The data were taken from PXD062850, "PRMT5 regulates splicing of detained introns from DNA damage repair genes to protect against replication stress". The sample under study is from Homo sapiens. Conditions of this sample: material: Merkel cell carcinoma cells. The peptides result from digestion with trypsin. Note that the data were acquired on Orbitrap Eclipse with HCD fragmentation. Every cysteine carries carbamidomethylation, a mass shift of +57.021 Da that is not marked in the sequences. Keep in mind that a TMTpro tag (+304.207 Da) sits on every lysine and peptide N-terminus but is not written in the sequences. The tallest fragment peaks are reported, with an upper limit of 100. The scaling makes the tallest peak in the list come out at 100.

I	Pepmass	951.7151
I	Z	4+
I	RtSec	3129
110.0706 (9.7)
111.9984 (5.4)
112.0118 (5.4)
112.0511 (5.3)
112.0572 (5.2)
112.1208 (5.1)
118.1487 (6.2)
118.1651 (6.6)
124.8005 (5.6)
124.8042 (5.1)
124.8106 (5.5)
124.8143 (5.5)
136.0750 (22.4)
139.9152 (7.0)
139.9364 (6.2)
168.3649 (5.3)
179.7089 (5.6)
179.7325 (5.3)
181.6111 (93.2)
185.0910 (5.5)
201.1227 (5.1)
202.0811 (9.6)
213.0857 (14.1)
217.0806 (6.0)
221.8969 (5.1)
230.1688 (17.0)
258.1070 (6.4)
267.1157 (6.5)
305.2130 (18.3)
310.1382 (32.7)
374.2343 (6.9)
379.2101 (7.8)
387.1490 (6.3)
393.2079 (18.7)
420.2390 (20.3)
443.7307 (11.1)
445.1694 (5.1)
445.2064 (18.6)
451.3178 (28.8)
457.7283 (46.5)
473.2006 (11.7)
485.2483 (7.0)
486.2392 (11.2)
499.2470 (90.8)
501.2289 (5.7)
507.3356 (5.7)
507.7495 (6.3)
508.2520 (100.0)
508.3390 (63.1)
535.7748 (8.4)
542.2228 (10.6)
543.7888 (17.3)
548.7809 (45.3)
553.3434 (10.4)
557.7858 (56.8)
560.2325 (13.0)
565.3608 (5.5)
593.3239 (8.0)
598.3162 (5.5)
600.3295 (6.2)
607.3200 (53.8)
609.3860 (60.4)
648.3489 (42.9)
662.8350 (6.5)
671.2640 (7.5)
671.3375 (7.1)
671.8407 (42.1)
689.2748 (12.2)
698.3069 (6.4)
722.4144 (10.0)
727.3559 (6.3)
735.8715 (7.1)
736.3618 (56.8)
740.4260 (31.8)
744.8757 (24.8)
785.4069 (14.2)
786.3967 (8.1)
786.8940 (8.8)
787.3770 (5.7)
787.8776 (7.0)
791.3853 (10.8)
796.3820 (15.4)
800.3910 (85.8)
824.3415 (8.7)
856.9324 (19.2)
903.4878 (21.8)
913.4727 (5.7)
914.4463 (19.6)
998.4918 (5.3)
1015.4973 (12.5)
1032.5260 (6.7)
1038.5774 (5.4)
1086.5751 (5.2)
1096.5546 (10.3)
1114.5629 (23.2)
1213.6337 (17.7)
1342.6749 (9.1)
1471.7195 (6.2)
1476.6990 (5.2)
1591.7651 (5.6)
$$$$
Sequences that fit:
- DIDHETVVEEQIIGENSPPDYSEYMTGK, probability 99%
Chemical formula: C153[13C]14H257N35[15N]4O59S; Error: -1.8 ppm; Explained intensity: 74%; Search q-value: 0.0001; From protein: Transcriptional repressor protein YY1 (YY1, P25490); Protein positions: 231-258; Protein's organism: Homo sapiens; Stretches of unproven order: I2-D3, G14-S17, P18-S22
Identified fragments: 110.0706 [immonium H] | 136.0750 [immonium Y] | 185.0910 [int SP] | 201.1227 [int TV] | 202.0811 [int NS] | 213.0857 [int PD] | 217.0806 [int SE] | 258.1070 [int EQ] | 305.2130 [tag ion] | 310.1382 [int PPD] | 387.1490 [int EEQ] | 393.2079 [b4++] | 420.2390 [b1+] | 443.7307 [y5-NH3++] | 451.3178 [y1+] | 457.7283 [b5++] | 473.2006 [int PPDY] | 499.2470 [b6-H2O++] | 508.2520 [b6++] | 508.3390 [y2+] | 548.7809 [b7-H2O++] | 557.7858 [b7++] | 560.2325 [int PPDYS] | 598.3162 [b8-H2O++] | 607.3200 [b8++] | 609.3860 [y3+] | 648.3489 [b3+] | 662.8350 [b9-H2O++] | 671.8407 [b9++] | 689.2748 [int PPDYSE] | 722.4144 [y4-H2O+] | 727.3559 [b10-H2O++] | 736.3618 [b10++] | 740.4260 [y4+] | 785.4069 [b4+] | 787.3770 [y11-H2O++] | 787.8776 [y11-H2O++ M+1] | 791.3853 [b11-H2O++] | 796.3820 [y11++] | 800.3910 [b11++] | 856.9324 [b12++] | 903.4878 [y5+] | 913.4727 [b13++] | 914.4463 [b5+] | 1015.4973 [b6+] | 1032.5260 [y6+] | 1086.5751 [a7+] | 1096.5546 [b7-H2O+] | 1114.5629 [b7+] | 1213.6337 [b8+] | 1342.6749 [b9+] | 1471.7195 [b10+] | 1476.6990 [y10-H2O+] | 1591.7651 [y11+]